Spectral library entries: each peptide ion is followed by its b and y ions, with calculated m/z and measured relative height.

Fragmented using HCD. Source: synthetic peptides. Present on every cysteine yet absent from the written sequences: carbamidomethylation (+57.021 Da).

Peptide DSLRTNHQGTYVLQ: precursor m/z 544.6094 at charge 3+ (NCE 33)
147.076 <1000> = y1 | 260.160 <210> = y2
412.704 <30> = b7 2+ | 472.251 <10> = b4
476.733 <180> = b8 2+ | 505.244 <140> = b9 2+
555.768 <340> = b10 2+ | 637.300 <310> = b11 2+
686.834 <150> = b12 2+ | 687.342 <120> = b6
743.376 <10> = b13 2+ | 824.401 <60> = b7
952.460 <20> = b8

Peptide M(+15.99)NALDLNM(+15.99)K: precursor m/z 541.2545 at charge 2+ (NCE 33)
147.113 <130> = y1 | 262.086 <1000> = b2
294.148 <230> = y2 | 333.123 <820> = b3
408.191 <320> = y3 | 446.207 <50> = b4
521.275 <400> = y4 | 561.234 <70> = b5
636.302 <690> = y5 | 674.318 <30> = b6
749.386 <560> = y6 | 820.423 <410> = y7
934.466 <130> = y8

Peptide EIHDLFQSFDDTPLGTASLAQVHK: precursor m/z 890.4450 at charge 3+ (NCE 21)
380.193 <111> = b3 | 506.283 <222> = y10 2+
608.304 <222> = b5 | 611.351 <1000> = y12 2+
661.875 <222> = y13 2+ | 674.296 <111> = b11 2+
724.820 <444> = b12 2+ | 782.452 <333> = y7
829.888 <111> = b14 2+ | 853.489 <222> = y8
883.431 <222> = b7 | 893.952 <333> = y17 2+
908.923 <111> = b16 2+ | 954.537 <222> = y9
1011.558 <333> = y10 | 1031.516 <222> = y19 2+
1145.571 <222> = y21 2+ | 1214.101 <667> = y22 2+
1448.633 <333> = b12

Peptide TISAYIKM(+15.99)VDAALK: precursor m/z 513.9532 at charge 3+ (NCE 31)
147.113 <150> = y1 | 215.139 <230> = b2
260.197 <90> = y2 | 302.171 <20> = b3
331.234 <30> = y3 | 402.271 <120> = y4
446.252 <90> = y8 2+ | 502.794 <80> = y9 2+
517.298 <50> = y5 | 584.326 <150> = y10 2+
616.366 <60> = y6 | 619.844 <90> = y11 2+
663.360 <1000> = y12 2+ | 719.902 <50> = y13 2+
763.402 <110> = y7 | 891.497 <120> = y8
1004.581 <40> = y9 | 1167.644 <20> = y10

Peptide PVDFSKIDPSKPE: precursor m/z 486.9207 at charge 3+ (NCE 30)
148.060 <170> = y1 | 187.108 <20> = y3 2+
197.128 <250> = b2 | 245.113 <1000> = y2
279.150 <160> = y5 2+ | 312.155 <180> = b3
336.664 <30> = y6 2+ | 337.679 <30> = b6 2+
373.208 <100> = y3 | 394.221 <50> = b7 2+
451.735 <230> = b8 2+ | 457.253 <40> = y8 2+
459.224 <80> = b4 | 460.240 <70> = y4
500.261 <10> = b9 2+ | 500.769 <60> = y9 2+
557.293 <710> = y5 | 574.303 <120> = y10 2+
607.824 <30> = b11 2+ | 631.817 <370> = y11 2+
656.351 <20> = b12 2+ | 672.320 <180> = y6
674.351 <110> = b6 | 681.351 <170> = y12 2+
785.404 <80> = y7 | 787.435 <40> = b7
902.462 <20> = b8 | 913.499 <20> = y8
1000.531 <40> = y9

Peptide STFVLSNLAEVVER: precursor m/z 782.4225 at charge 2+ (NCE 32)
175.119 <158> = y1 | 189.087 <84> = b2
304.162 <105> = y2 | 336.155 <579> = b3
403.230 <168> = y3 | 408.235 <21> = y7 2+
435.224 <337> = b4 | 502.298 <189> = y4
548.308 <53> = b5 | 631.341 <179> = y5
635.340 <11> = b6 | 702.378 <505> = y6
815.462 <211> = y7 | 862.467 <32> = b8
929.505 <326> = y8 | 1016.537 <1000> = y9
1129.621 <790> = y10 | 1228.690 <200> = y11
1375.758 <53> = y12

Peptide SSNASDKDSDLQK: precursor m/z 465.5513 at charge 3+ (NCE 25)
147.113 <70> = y1 | 175.071 <200> = b2
275.171 <10> = y2 | 289.114 <20> = b3
360.151 <40> = b4 | 388.255 <70> = y3
417.222 <30> = y7 2+ | 474.735 <50> = y8 2+
503.282 <40> = y4 | 518.251 <280> = y9 2+
553.770 <340> = y10 2+ | 590.314 <50> = y5
610.791 <1000> = y11 2+ | 654.307 <400> = y12 2+
705.341 <80> = y6 | 948.463 <20> = y8
1035.495 <30> = y9

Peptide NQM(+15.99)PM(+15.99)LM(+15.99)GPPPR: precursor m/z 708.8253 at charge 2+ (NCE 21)
175.119 <30> = y1 | 243.109 <470> = b2
390.144 <520> = b3 | 466.277 <40> = y4
514.257 <130> = y9 2+ | 523.299 <140> = y5
587.775 <300> = y10 2+ | 651.804 <120> = y11 2+
783.418 <50> = y7 | 894.352 <90> = b7
1027.506 <1000> = y9 | 1174.542 <150> = y10